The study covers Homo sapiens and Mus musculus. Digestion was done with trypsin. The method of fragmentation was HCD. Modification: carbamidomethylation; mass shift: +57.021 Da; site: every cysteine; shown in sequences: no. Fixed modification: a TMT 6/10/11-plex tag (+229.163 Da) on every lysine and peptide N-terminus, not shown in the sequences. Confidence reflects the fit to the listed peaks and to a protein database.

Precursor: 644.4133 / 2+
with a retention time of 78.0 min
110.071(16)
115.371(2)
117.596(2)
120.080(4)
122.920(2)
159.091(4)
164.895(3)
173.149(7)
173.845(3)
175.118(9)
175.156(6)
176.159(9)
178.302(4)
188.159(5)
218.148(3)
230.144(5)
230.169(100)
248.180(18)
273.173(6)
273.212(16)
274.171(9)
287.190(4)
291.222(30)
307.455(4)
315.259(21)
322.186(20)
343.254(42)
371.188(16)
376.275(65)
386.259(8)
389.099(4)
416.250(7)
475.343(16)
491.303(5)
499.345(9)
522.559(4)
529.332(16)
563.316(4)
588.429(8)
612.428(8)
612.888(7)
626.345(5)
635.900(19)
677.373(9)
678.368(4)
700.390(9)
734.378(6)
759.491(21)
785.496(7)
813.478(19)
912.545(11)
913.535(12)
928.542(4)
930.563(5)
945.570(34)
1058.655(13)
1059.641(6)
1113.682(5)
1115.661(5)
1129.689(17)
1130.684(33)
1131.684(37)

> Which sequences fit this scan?
1) LWNGLVK | 90%

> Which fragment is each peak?
| m/z | ion |
|---|---|
| 159.091 | W immonium |
| 230.169 | intact tag |
| 315.259 | a1 |
| 343.254 | b1 |
| 376.275 | y1 |
| 475.343 | y2 |
| 529.332 | b2 |
| 588.429 | y3 |
| 626.345 | b3-NH3 |
| 635.900 | prec-NH3^2 |
| 700.390 | b4 |
| 759.491 | y5 |
| 813.478 | b5 |
| 912.545 | b6 |
| 928.542 | y6-NH3 |
| 945.570 | y6 |